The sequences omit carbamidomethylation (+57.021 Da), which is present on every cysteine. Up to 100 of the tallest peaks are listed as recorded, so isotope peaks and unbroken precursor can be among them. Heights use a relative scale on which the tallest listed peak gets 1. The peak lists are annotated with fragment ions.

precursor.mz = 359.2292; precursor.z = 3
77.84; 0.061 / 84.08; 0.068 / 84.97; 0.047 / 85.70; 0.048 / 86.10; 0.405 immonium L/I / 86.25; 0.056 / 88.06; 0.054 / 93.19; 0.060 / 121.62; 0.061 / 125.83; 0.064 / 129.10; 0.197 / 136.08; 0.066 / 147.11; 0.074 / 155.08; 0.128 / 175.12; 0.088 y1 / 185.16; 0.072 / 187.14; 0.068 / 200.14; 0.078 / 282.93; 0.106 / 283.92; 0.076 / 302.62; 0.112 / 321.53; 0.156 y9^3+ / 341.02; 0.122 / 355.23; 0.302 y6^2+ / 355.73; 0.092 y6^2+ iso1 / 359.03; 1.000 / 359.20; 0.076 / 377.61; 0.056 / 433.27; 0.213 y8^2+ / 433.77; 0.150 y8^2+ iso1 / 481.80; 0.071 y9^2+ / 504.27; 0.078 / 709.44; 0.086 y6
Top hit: LPGVPALRPR
Confidence: 90%
Modified residues: none
Formula: C49H86N16O11
Theoretical neutral mass: 1074.6662 Da
Precursor error: -0.4 ppm
Intensity explained: 36%
Source protein: Ribosomal protein L34Ae (ASPBRDRAFT_123977, A0A1L9UM78)
Location: 52-61
Organism: Aspergillus brasiliensis
Neutral mass: 1074.666 Da
Order not shown by the fragments: G3-V4, P5-P9

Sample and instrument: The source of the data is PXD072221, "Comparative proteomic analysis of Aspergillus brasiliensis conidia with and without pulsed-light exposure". The sample is from Aspergillus brasiliensis CBS 101740. Sample conditions: strain: CBS 101740; material: conidia; treatment: pulsed light; dose: 1.24 J/cm2. Digestion enzyme: trypsin. Mass spectrometer: Q Exactive HF.